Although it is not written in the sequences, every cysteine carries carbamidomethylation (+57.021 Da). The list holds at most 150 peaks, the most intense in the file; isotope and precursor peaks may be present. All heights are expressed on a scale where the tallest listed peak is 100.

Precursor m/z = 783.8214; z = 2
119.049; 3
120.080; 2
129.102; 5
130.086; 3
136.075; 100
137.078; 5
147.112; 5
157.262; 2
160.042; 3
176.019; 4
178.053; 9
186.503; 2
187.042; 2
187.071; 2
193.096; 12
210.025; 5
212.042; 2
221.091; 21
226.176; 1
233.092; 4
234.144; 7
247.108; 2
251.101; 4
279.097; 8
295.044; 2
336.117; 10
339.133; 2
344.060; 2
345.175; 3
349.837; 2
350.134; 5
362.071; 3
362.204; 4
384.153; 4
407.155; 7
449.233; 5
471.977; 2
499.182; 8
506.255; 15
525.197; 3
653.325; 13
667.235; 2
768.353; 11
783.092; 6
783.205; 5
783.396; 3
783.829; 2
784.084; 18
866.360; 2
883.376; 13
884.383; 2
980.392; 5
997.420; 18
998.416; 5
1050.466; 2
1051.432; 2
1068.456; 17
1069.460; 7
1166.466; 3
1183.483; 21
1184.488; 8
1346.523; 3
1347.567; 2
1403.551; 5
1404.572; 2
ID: YGYDANDDFGSQSK - 0.99
Calculated monoisotopic mass: 1565.6270 Da
Backbone bonds with an ion: 13 of 13
Precursor neutral mass: 1565.628 Da
Residues the ladder does not order: none
Fragment matches: 136.075 [imm(Y)], 1183.483 [y11], 221.091 [b2], 997.420 [y9], 1068.456 [y10], 506.255 [y5], 883.376 [y8], 653.325 [y6], 193.096 [a2], 768.353 [y7], 336.117 [internal-GYD], 279.097 [internal-YD], 1184.488 [y11+i], 499.182 [b4], 1069.460 [y10+i], 234.144 [y2], 407.155 [internal-GYDA], 998.416 [y9+i], 137.078 [imm(Y)+i], 980.392 [y9-NH3], 449.233 [y4], 147.112 [y1], 1403.551 [y13], 350.134 [internal-YDA], 129.102 [y1-H2O], 251.101 [internal-YD-CO], 362.204 [y3], 384.153 [b3], 345.175 [y3-NH3], 1166.466 [y11-NH3], 130.086 [y1-NH3], 884.383 [y8+i], 120.080 [imm(F)], 1051.432 [y10-NH3], 187.071 [internal-DA], 667.235 [b6-NH3], 866.360 [y8-NH3]

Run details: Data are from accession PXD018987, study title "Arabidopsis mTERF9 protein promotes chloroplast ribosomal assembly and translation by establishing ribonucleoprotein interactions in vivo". The analysed material came from Arabidopsis thaliana. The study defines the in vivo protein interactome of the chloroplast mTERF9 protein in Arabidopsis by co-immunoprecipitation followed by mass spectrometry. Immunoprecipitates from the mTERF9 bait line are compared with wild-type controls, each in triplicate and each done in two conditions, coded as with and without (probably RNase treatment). The digesting enzyme was trypsin. For these measurements the instrument was Q Exactive.